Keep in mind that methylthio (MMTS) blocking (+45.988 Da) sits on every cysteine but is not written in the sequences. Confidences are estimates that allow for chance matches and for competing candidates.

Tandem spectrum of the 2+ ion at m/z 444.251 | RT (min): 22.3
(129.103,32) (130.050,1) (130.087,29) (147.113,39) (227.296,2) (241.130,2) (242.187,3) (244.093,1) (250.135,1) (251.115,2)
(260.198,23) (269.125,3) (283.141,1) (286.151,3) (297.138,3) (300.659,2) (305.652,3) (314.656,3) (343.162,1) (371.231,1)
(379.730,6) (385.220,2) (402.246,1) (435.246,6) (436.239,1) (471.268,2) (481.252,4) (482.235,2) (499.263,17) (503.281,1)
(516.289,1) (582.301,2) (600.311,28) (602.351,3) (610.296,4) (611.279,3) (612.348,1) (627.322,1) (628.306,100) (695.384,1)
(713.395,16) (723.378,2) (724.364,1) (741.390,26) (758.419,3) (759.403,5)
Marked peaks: {"129.103": "y1-H2O", "130.087": "y1-NH3", "147.113": "y1", "241.130": "b4-H2O++", "242.187": "y2-H2O", "244.093": "internal-NE", "250.135": "b4++", "260.198": "y2", "269.125": "b2-NH3", "286.151": "b2", "305.652": "b5-H2O++", "314.656": "b5++", "343.162": "internal-VNE", "371.231": "y3-H2O", "379.730": "y6++", "385.220": "b3", "435.246": "parent-H2O++", "471.268": "a4", "481.252": "b4-H2O", "482.235": "b4-NH3", "499.263": "b4", "503.281": "y4", "600.311": "a5", "602.351": "y5", "610.296": "b5-H2O", "611.279": "b5-NH3", "628.306": "b5", "713.395": "a6", "723.378": "b6-H2O", "724.364": "b6-NH3", "741.390": "b6"}
Proposed sequence: ERVNELK (prob. 99%)
Explained intensity: 93%; Bonds covered: 6 of 6; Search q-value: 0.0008; Precursor neutral mass: 886.487 Da; Order taken from the database: none

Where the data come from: Sample species: Arabidopsis thaliana. Conditions of this sample: strain: Col-0; material: seedlings, 7-day-old; extract: streptavidin pull-down of biotinylated proteins, on-bead trypsin digest. Proteolytic enzyme: trypsin. The mass spectrometer used was Orbitrap Exploris 480, with HCD as the fragmentation method.